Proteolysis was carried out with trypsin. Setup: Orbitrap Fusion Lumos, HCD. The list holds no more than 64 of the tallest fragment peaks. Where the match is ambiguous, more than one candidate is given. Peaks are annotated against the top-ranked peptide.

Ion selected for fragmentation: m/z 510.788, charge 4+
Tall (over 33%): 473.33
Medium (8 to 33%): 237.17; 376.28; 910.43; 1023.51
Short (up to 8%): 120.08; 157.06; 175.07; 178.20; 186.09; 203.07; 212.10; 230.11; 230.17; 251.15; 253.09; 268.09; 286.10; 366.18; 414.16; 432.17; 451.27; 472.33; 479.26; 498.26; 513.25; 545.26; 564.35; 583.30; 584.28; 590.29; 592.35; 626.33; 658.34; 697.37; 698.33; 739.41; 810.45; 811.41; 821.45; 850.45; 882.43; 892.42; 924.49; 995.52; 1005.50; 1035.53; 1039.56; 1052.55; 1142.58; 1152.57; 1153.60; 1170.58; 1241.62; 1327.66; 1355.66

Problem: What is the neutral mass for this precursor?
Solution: 2039.123 Da, where the mass equals 4 times (m/z − 1.00728).

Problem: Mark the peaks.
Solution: [(120.08, "F immonium"), (175.07, "a2"), (186.09, "int. AN"), (203.07, "b2"), (212.10, "int. TQ-H2O"), (230.11, "int. TQ"), (230.17, "whole tag"), (237.17, "y2(2+)"), (251.15, "int. HL"), (253.09, "int. DH"), (286.10, "b3-H2O"), (366.18, "int. LDH"), (376.28, "y1"), (414.16, "b4-H2O"), (432.17, "b4"), (473.33, "y2"), (479.26, "int. LLDH"), (513.25, "int. DHLF"), (545.26, "b5"), (658.34, "b6"), (882.43, "a8"), (892.42, "b8-H2O"), (910.43, "b8"), (995.52, "a9"), (1005.50, "b9-H2O"), (1023.51, "b9"), (1142.58, "a10"), (1152.57, "b10-H2O"), (1170.58, "b10"), (1241.62, "b11"), (1327.66, "a12"), (1355.66, "b12")]

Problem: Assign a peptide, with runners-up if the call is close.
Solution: DSTQLLDHLFANVIPK(tmt)
Probability: 99%
Other possibilities: none in contention

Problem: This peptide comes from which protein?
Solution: Dimethylglycine dehydrogenase, mitochondrial (Dmgdh, Q9DBT9), residues 539 to 554.

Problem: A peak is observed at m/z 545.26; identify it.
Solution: m/z 545.26 = b5; the first 5 residues (DSTQL), charge 1+.

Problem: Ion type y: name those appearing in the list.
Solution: y1 and y2.